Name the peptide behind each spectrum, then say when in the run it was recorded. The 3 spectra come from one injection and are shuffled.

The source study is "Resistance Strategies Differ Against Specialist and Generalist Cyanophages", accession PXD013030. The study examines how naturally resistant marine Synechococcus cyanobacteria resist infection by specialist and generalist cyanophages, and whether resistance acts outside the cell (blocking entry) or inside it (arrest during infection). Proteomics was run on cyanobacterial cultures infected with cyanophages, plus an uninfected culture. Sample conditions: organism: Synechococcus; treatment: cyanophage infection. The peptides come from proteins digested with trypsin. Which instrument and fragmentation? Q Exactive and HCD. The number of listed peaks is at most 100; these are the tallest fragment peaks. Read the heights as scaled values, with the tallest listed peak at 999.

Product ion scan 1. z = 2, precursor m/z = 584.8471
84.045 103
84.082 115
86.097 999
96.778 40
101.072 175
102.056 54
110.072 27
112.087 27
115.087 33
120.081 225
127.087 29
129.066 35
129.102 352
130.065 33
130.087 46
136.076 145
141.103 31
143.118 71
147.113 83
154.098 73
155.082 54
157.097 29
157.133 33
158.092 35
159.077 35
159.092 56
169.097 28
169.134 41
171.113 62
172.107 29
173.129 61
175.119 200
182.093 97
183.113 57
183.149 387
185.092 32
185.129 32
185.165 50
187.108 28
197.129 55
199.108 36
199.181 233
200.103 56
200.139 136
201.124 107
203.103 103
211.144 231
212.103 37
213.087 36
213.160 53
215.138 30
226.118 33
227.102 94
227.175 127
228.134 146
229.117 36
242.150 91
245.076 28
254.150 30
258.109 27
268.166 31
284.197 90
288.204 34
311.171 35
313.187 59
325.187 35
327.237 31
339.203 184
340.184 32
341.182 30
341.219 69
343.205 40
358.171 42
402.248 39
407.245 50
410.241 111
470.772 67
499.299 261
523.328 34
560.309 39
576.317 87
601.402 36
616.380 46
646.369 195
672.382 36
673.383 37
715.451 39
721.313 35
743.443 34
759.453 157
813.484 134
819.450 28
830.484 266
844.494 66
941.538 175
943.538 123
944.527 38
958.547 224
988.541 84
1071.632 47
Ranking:
#1 PLQALFPGGLR 99%
Identified fragments: {"84.05": "immonium Q-NH3", "86.10": "immonium L/I", "101.07": "immonium Q", "112.09": "immonium R-NH3", "120.08": "immonium F", "127.09": "internal PG-CO", "143.12": "internal GL-CO", "155.08": "internal PG", "157.13": "internal AL-CO", "158.09": "y1-NH3", "171.11": "internal GL", "172.11": "internal QA-CO", "175.12": "y1", "183.15": "a2", "185.13": "internal AL", "200.10": "internal QA", "211.14": "b2", "212.10": "internal PGG", "228.13": "internal GGL", "242.15": "internal LQ", "288.20": "y2", "313.19": "internal LQA", "325.19": "internal PGGL", "339.20": "b3", "402.25": "y4", "410.24": "b4", "499.30": "y5", "523.33": "b5", "646.37": "y6", "759.45": "y7", "830.48": "y8", "958.55": "y9", "1071.63": "y10"}
Recorded at 167.6 min

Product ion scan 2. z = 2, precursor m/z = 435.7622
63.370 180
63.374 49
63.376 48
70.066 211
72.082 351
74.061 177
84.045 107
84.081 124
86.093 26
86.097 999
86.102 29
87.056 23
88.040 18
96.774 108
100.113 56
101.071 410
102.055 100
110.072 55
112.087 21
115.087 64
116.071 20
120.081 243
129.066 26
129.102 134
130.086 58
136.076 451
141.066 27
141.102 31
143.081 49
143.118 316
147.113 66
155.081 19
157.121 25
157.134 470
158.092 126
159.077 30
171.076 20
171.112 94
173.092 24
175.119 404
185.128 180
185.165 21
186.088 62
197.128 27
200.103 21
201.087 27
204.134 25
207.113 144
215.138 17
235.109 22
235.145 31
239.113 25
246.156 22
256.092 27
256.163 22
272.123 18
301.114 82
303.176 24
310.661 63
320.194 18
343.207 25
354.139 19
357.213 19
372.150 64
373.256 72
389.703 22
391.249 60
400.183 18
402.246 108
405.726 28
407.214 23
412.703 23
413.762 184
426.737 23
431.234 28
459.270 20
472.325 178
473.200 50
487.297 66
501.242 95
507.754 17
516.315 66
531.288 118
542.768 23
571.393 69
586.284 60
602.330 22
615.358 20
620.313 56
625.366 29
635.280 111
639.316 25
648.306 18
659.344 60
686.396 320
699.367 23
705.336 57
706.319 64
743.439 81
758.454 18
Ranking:
#1 AIAQQLAR 90%
Identified fragments: {"84.05": "immonium Q-NH3", "86.10": "immonium L/I", "101.07": "immonium Q", "112.09": "immonium R-NH3", "157.13": "a2", "158.09": "y1-NH3", "175.12": "y1", "185.13": "b2", "246.16": "y2", "256.16": "b3", "487.30": "y4", "615.36": "y5", "625.37": "b6", "686.40": "y6"}
Recorded at 66.1 min

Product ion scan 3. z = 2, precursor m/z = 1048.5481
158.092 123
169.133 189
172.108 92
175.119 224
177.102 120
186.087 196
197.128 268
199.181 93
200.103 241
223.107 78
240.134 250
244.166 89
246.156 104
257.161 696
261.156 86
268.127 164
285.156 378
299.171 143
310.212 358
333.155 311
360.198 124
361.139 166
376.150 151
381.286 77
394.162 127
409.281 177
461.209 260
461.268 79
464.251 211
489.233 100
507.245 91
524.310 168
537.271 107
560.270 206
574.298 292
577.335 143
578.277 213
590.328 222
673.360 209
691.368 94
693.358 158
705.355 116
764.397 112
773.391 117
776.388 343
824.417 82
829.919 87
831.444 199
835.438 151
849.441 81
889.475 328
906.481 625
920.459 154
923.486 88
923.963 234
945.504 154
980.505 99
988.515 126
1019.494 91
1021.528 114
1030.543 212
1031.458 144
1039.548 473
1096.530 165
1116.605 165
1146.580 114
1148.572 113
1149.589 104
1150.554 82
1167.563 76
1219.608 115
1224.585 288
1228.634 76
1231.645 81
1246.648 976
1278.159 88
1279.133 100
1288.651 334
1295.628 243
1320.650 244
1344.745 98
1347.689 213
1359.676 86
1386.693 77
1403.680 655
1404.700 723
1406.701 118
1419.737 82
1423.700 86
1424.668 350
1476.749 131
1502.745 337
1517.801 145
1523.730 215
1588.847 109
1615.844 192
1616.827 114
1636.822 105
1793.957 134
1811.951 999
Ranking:
#1 [+57.0215]-QVPVLVDGDQVIADSSAVAR 90%
Identified fragments: {"158.09": "a1", "175.12": "y1", "186.09": "b1", "246.16": "y2", "257.16": "a2", "268.13": "b2-NH3", "285.16": "b2", "310.21": "internal PVL", "361.14": "internal ADSS", "409.28": "internal VPVL", "464.25": "b4-NH3", "524.31": "internal PVLVD", "577.34": "b5-NH3", "590.33": "y6", "705.36": "y7", "776.39": "y8", "849.44": "y17-NH3++", "889.48": "y9", "906.48": "y18++", "980.51": "b9", "1039.55": "parent-H2O++", "1116.61": "y11", "1288.65": "y13", "1403.68": "y14", "1502.75": "y15", "1615.84": "y16", "1793.96": "y18-H2O", "1811.95": "y18"}
Recorded at 175.7 min